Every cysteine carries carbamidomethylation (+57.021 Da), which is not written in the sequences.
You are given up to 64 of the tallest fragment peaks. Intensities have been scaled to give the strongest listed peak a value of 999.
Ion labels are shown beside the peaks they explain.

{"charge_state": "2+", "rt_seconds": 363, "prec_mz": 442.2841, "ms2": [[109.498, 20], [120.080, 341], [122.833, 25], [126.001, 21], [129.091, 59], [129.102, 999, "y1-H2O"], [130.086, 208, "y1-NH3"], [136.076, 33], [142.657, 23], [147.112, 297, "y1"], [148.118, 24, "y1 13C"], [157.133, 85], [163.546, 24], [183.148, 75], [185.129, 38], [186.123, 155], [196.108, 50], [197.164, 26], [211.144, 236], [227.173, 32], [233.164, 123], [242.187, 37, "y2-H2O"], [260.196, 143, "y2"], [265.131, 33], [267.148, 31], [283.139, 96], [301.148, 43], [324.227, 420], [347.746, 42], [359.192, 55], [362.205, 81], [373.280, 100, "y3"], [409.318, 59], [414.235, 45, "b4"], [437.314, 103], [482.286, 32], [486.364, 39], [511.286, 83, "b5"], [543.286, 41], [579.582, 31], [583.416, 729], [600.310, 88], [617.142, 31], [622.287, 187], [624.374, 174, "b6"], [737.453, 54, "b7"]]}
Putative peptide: KPSTPILK (prob. 0.70)
Neutral mass: 882.554 Da

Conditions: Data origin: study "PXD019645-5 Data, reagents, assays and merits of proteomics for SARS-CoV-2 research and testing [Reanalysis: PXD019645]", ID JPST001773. The proteins had been digested by trypsin. Measurements were performed with Orbitrap Fusion Lumos as the instrument.